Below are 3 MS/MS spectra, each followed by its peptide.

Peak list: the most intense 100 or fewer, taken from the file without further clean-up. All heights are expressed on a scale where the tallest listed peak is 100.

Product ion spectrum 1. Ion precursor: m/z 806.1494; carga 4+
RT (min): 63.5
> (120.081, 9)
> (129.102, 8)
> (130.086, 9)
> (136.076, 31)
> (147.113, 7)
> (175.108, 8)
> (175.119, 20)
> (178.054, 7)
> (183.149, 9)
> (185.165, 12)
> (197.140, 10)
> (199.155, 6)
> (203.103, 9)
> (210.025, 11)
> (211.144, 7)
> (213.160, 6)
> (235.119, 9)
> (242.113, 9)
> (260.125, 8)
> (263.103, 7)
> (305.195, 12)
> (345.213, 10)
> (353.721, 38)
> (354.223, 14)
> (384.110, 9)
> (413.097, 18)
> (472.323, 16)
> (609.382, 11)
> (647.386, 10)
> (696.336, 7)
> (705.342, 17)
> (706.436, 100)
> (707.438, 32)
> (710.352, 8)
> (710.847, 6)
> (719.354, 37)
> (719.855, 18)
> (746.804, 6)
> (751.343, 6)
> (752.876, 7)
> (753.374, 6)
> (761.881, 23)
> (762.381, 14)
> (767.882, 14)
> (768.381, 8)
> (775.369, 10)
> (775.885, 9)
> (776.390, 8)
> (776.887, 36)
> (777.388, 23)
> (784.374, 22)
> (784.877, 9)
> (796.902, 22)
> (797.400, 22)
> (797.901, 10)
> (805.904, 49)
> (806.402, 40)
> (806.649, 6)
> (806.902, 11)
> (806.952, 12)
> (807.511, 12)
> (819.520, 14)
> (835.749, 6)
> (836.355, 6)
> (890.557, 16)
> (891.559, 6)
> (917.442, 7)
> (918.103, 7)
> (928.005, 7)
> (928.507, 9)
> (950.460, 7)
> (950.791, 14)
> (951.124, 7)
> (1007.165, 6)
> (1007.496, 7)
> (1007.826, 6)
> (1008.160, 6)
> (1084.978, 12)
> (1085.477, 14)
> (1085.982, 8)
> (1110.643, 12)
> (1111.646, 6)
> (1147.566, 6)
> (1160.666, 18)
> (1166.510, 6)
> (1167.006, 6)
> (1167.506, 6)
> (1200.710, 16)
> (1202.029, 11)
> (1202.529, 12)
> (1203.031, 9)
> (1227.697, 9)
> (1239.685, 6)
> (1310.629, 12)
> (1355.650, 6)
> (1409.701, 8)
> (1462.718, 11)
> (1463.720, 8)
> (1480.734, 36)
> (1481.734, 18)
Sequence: TTGIVMDSGDGVTHTVPIYEGYALPHAILR, carrying a potassium ion in place of a proton (+37.956 Da) at an undetermined site
Certainty: 90%
Assignments: 136.076 (Y immonium), 175.108 (a2), 175.119 (y1), 203.103 (b2), 242.113 (b3-18), 260.125 (b3), 305.195 (y5^2), 353.721 (y6^2), 354.223 (y6^2+i), 472.323 (y4), 609.382 (y5), 706.436 (y6), 707.438 (y6+i), 746.804 (b15-18^2), 819.520 (y7), 890.557 (y8), 891.559 (y8+i), 917.442 (y25^3), 950.460 (y26^3), 950.791 (y26^3+i), 951.124 (y26^3+2i), 1007.165 (y28^3), 1007.496 (y28^3+i), 1007.826 (y28^3+2i), 1008.160 (y28^3+3i), 1084.978 (b21^2), 1085.477 (b21^2+i), 1085.982 (b21^2+2i), 1110.643 (y10), 1111.646 (y10+i), 1166.510 (b22^2), 1167.006 (b22^2+i), 1167.506 (b22^2+2i), 1202.029 (b23^2), 1202.529 (b23^2+i), 1203.031 (b23^2+2i), 1239.685 (y11)

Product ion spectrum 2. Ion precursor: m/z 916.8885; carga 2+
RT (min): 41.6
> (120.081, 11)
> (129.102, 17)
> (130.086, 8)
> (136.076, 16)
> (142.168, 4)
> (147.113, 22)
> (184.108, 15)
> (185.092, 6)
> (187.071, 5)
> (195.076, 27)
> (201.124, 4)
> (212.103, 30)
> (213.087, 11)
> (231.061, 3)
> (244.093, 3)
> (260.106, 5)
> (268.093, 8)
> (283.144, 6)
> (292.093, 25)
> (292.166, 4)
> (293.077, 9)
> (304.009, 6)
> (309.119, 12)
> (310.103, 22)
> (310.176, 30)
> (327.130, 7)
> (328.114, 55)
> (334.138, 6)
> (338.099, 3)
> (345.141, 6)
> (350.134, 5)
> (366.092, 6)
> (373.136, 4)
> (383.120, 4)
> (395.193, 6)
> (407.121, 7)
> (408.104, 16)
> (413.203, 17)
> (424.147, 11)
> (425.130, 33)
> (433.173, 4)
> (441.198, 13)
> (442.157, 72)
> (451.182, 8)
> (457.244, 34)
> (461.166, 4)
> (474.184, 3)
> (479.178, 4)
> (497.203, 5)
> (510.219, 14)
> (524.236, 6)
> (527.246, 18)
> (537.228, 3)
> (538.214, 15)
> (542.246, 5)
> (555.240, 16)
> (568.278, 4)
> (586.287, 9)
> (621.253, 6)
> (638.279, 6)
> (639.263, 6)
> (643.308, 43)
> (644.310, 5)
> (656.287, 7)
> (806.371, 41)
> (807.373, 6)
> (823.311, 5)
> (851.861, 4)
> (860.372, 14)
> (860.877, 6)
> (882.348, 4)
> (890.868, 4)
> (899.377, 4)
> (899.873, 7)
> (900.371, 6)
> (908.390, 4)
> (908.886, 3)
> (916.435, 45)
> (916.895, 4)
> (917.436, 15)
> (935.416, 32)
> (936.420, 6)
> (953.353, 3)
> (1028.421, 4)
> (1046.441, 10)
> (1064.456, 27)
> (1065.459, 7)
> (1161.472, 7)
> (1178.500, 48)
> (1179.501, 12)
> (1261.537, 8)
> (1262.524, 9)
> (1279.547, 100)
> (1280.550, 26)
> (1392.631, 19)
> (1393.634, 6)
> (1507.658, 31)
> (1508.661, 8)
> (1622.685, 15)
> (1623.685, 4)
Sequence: NPDDITNEEYGEFC[+57.0215]K picked at isotope +2
Certainty: 99%
PTMs: carbamidomethylation on C14; Theoretical neutral mass: 1829.7414 Da; Share of listed intensity explained: 36%; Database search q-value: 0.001; Residues the ladder does not order: N1-P2, N7-E8, Y10-C14
Assignments: 120.081 (F immonium), 129.102 (y1-18), 130.086 (y1-17), 136.076 (Y immonium), 147.113 (y1), 184.108 (a2), 195.076 (b2-17), 212.103 (b2), 309.119 (b3-18), 310.103 (b3-17), 327.130 (b3), 328.114 (internal PDD), 334.138 (internal GEF), 345.141 (internal TNE), 350.134 (internal EYG), 373.136 (internal NEE), 424.147 (b4-18), 425.130 (b4-17), 441.198 (internal PDDI), 442.157 (b4), 474.184 (internal TNEE), 479.178 (internal EEYG), 497.203 (internal YGEF), 527.246 (a5), 537.228 (b5-18), 538.214 (b5-17), 542.246 (internal PDDIT), 555.240 (b5), 638.279 (b6-18), 639.263 (b6-17), 656.287 (b6), 882.348 (b8-17), 899.377 (b8), 1028.421 (b9)

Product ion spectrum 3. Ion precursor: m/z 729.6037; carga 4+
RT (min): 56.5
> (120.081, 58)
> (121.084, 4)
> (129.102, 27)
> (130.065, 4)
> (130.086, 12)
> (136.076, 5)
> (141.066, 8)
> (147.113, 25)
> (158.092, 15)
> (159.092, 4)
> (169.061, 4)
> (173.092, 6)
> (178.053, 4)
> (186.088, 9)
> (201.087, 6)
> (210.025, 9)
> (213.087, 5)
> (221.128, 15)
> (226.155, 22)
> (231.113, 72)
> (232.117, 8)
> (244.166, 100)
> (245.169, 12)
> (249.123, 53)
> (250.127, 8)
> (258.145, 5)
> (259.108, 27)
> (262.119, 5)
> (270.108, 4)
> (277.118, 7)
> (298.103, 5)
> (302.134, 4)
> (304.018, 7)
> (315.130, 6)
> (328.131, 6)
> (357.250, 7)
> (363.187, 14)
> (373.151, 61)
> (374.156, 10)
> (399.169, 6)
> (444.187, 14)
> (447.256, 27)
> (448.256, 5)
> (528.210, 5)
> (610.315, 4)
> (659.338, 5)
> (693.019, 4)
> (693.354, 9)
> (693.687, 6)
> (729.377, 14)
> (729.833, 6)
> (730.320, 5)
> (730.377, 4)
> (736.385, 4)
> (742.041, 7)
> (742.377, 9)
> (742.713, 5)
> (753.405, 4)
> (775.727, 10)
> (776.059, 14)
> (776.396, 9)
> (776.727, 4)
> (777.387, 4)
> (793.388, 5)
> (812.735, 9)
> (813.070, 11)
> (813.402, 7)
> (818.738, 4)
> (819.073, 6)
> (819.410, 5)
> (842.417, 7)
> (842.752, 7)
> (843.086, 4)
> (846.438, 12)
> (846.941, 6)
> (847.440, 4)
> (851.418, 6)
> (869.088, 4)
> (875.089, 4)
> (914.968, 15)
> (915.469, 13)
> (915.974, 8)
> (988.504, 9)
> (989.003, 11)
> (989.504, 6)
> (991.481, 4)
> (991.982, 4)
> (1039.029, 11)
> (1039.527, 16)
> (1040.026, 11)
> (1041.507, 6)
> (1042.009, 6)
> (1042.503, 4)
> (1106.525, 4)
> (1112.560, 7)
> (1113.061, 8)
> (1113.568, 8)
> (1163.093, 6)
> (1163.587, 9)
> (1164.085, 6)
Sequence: EFNAETFTFHADIC[+57.0215]TLSEKERQ[+0.9840]IK
Certainty: 90%
PTMs: carbamidomethylation on C14 and deamidation on Q22; Theoretical neutral mass: 2914.3807 Da; Precursor error: +1.7 ppm; Share of listed intensity explained: 54%; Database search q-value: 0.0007; Residues the ladder does not order: E1-F2, A11-D12, I13-I23
Assignments: 120.081 (F immonium), 121.084 (F immonium+i), 129.102 (y1-18), 130.086 (y1-17), 147.113 (y1), 249.123 (a2), 250.127 (a2+i), 259.108 (b2-18), 277.118 (b2), 302.134 (internal AET), 315.130 (internal NAE), 373.151 (b3-18), 374.156 (b3-18+i), 444.187 (b4-18), 610.315 (y15^3), 659.338 (y16^3), 693.019 (y17^3), 693.354 (y17^3+i), 693.687 (y17^3+2i), 742.041 (y18^3), 742.377 (y18^3+i), 742.713 (y18^3+2i), 753.405 (y12^2), 775.727 (y19^3), 776.059 (y19^3+i), 776.396 (y19^3+2i), 776.727 (y19^3+3i), 818.738 (y20^3), 819.073 (y20^3+i), 819.410 (y20^3+2i), 842.417 (y21^3), 842.752 (y21^3+i), 843.086 (y21^3+2i), 846.438 (y14^2), 846.941 (y14^2+i), 847.440 (y14^2+2i), 914.968 (y15^2), 915.469 (y15^2+i), 915.974 (y15^2+2i), 988.504 (y16^2), 989.003 (y16^2+i), 989.504 (y16^2+2i), 1039.029 (y17^2), 1039.527 (y17^2+i), 1040.026 (y17^2+2i), 1112.560 (y18^2), 1113.061 (y18^2+i), 1113.568 (y18^2+2i), 1163.093 (y19^2), 1163.587 (y19^2+i), 1164.085 (y19^2+2i)

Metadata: Organism: Homo sapiens. Single-cell label-free proteomics compared human oocytes at the germinal vesicle (immature) stage with metaphase II oocytes matured in vitro or in vivo, to describe protein changes during maturation and heterogeneity of in vitro matured oocytes. Several oocytes were often taken from the same donor. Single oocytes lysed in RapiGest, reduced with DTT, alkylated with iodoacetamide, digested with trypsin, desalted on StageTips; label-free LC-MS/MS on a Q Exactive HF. Sample conditions: material: oocyte (single cell); time: metaphase II; treatment: in vivo maturation. Enzyme used for proteolysis: trypsin. These are HCD spectra acquired on Q Exactive HF.